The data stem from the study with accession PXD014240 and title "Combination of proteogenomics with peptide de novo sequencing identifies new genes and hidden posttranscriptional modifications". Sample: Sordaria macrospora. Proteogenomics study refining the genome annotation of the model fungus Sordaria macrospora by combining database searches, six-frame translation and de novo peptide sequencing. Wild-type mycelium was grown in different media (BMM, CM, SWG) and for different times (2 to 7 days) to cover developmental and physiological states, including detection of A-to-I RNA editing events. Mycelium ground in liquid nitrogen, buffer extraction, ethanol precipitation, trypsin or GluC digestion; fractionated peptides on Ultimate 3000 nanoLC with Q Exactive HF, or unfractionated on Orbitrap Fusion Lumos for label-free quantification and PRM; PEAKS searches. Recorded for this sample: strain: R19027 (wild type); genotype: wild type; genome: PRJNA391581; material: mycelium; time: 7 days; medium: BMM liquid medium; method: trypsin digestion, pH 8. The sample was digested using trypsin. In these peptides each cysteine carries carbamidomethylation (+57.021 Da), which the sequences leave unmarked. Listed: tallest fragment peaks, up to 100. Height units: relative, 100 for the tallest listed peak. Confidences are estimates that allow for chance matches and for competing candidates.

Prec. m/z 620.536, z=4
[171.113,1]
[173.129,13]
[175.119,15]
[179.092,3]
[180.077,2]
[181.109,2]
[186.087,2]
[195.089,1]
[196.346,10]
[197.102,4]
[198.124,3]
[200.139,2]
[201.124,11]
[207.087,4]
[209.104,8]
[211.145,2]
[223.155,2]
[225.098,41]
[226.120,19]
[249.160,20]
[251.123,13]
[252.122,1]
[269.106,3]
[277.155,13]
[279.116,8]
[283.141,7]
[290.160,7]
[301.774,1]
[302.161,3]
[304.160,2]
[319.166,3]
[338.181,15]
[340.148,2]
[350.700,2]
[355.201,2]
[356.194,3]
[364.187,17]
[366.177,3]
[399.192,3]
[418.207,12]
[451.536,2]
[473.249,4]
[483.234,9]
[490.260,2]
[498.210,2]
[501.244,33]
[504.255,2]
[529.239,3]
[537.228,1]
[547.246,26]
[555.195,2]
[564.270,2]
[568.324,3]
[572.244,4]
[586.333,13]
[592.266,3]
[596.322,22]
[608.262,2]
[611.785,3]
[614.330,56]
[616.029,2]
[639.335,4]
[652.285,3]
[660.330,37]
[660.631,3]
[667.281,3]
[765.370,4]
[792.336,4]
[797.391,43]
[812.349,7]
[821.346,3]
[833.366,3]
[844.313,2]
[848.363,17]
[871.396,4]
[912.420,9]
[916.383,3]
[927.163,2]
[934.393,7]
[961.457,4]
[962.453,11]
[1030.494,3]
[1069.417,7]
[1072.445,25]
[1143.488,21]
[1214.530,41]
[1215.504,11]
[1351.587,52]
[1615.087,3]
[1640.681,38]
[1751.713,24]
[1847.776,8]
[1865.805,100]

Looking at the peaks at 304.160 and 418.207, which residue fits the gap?
Spacing 114.047 -> asparagine (N), residue mass 114.043.

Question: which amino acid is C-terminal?
Arginine, i.e. R.

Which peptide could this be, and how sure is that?
HSIYLPQGTMHAACDHLENER 99%

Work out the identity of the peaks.
175.119 y1+ | 304.160 y2+ | 418.207 y3+ | 547.246 y4+ | 660.330 y5+ | 797.391 y6+ | 399.192 y6++ | 912.420 y7+ | 1072.445 y8+ | 1143.488 y9+ | 572.244 y9++ | 1214.530 y10+ | 1351.587 y11+ | 792.336 y13++ | 1640.681 y14+ | 1865.805 y16+ | 225.098 b2+ | 338.181 b3+ | 501.244 b4+ | 251.123 b4++ | 614.330 b5+ | 356.194 b6++ | 529.239 y4-H2O+ | 667.281 y11-H2O++ | 1751.713 y15-NH3+ | 1847.776 y16-H2O+ | 207.087 b2-H2O+ | 483.234 b4-H2O+ | 596.322 b5-H2O+ | 833.366 b15-NH3++ | 197.102 a2+ | 473.249 a4+ | 586.333 a5+ | 616.029 precursor-H2O++++ | 173.129 internal-SI-CO | 181.109 internal-HA-CO | 186.087 internal-QG | 198.124 internal-PQ-CO | 201.124 internal-SI | 209.104 internal-HA | 211.145 internal-LP | 226.120 internal-PQ | 249.160 internal-IY-CO | 269.106 internal-MH | 277.155 internal-IY | 283.141 internal-PQG | 364.187 internal-SIY | 366.177 internal-DHL | 652.285 internal-PQGTMH

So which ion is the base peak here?
For m/z 1865.805, the assignment is y16+: the last 16 residues (PQGTMHAACDHLENER), charge 1+.

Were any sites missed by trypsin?
None.

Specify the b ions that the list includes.
b2, b3, b4, b5 and b6.

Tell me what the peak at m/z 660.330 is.
The peak at m/z 660.330 is the ion y5+, which here means the last 5 residues (LENER), charge 1+.